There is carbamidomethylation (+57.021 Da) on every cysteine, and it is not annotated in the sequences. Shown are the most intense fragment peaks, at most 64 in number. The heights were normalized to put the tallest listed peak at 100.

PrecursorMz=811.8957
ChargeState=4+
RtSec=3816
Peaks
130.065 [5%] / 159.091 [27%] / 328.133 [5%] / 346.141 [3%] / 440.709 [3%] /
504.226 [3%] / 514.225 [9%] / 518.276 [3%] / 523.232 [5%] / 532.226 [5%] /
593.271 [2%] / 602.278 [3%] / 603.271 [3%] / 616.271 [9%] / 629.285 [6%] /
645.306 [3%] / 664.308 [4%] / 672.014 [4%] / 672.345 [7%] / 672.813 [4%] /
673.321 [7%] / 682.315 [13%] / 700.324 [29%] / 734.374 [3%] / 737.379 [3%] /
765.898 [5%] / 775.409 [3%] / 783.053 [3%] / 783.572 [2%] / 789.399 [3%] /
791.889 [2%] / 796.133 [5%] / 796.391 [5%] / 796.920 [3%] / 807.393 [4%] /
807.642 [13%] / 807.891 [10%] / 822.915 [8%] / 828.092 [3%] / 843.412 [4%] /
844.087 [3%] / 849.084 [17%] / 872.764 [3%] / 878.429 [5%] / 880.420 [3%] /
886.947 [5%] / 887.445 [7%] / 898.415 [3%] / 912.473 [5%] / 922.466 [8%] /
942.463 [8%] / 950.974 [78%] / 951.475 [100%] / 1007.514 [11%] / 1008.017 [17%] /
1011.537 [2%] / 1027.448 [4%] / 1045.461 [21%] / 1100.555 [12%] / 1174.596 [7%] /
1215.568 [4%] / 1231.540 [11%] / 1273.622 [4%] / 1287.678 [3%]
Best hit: PTGAGSSAAPTM(+15.99)WLGAQNGWLYVHSAVANWK
Reliability: 99%
Modified residues: oxidation on M12; Molecular formula: C147H214N40O42S; Monoisotopic mass: 3243.5560 Da; Backbone bonds with an ion: 17 of 30
Fragment annotation:
* 518.276 = y4
* 775.409 = y7
* 912.473 = y8
* 1011.537 = y9
* 1174.596 = y10
* 1287.678 = y11
* 737.379 = y12^2
* 765.898 = y13^2
* 822.915 = y14^2
* 886.947 = y15^2
* 922.466 = y16^2
* 950.974 = y17^2
* 1007.514 = y18^2
* 672.014 = y18^3
* 1100.555 = y19^2
* 783.053 = y20^3
* 849.084 = y22^3
* 872.764 = y23^3
* 629.285 = b8
* 700.324 = b9
* 898.415 = b11
* 1045.461 = b12
* 1231.540 = b13
* 878.429 = y15-17^2
* 942.463 = y17-17^2
* 682.315 = b9-18
* 880.420 = b11-18
* 1027.448 = b12-18
* 807.393 = p-18^4
* 807.642 = p-17^4
* 328.133 = internal-PTM(+15.99)-18
* 346.141 = internal-PTM(+15.99)
* 504.226 = internal-M(+15.99)WLG
* 645.306 = internal-PTM(+15.99)WL
* 159.091 = imm. W
* 672.345 = y18^3 iso1
* 807.891 = p-17^4 iso1
* 887.445 = y15^2 iso1
* 951.475 = y17^2 iso1
* 1008.017 = y18^2 iso1

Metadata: This sample is of Homo sapiens origin. The method of fragmentation was HCD.